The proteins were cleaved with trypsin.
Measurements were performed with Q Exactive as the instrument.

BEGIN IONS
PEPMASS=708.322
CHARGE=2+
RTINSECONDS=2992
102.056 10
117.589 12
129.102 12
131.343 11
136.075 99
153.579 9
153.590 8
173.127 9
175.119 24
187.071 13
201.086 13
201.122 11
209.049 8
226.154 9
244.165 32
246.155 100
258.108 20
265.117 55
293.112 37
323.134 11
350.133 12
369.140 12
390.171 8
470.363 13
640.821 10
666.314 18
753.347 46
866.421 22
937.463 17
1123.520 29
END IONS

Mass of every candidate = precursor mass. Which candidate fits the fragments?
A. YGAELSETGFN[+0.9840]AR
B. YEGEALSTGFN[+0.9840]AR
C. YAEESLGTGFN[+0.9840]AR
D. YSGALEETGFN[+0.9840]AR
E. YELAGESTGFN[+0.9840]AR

YEGEALSTGFN[+0.9840]AR, labeled B.

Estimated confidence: secure, 98%
Peak annotations:
mz,ion
102.056,imm E
136.075,imm Y
173.127,int(LS-CO)
175.119,y1
187.071,int(EG)
201.086,int(EA)
201.122,int(LS)
246.155,y2
258.108,int(GEA)
265.117,a2
293.112,b2
350.133,b3
666.314,y6
753.347,y7
866.421,y8
937.463,y9
1123.520,y11